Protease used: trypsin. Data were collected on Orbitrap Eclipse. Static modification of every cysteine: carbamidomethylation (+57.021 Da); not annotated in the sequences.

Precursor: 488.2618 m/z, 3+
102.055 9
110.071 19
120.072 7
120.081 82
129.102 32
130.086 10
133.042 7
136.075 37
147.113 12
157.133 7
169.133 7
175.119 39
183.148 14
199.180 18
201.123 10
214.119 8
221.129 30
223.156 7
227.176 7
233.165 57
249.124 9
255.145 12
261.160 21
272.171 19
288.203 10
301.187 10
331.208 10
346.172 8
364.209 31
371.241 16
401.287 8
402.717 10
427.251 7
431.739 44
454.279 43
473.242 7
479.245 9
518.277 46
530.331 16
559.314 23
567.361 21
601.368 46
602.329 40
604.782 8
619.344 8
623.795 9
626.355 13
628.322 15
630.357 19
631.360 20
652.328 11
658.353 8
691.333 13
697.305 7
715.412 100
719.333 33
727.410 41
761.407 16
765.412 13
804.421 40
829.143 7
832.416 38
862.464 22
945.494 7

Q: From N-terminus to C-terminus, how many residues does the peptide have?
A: The peptide is 12 residues long.

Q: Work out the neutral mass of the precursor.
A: (m/z − 1.00728) × 3 = 1461.764 Da.

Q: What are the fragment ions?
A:
120.081 → F immonium
133.042 → C(cam) immonium
175.119 → y1
255.145 → y2-NH3
272.171 → y2
364.209 → y6-NH3^2
371.241 → y3
454.279 → y4-CH4SO
518.277 → y4
567.361 → y5-CH4SO
626.355 → y11-CH4SO^2
631.360 → y5
658.353 → y11^2
691.333 → a6
719.333 → b6
727.410 → y6-NH3
804.421 → a7
832.416 → b7
945.494 → b8

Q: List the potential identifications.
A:
1. FARPSCLIM[+15.9949]VPR (99%)

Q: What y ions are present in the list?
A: y1, y2, y3, y4, y5 and y11.

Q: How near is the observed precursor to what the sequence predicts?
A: Calc. m/z 488.2601, error +3.5 ppm.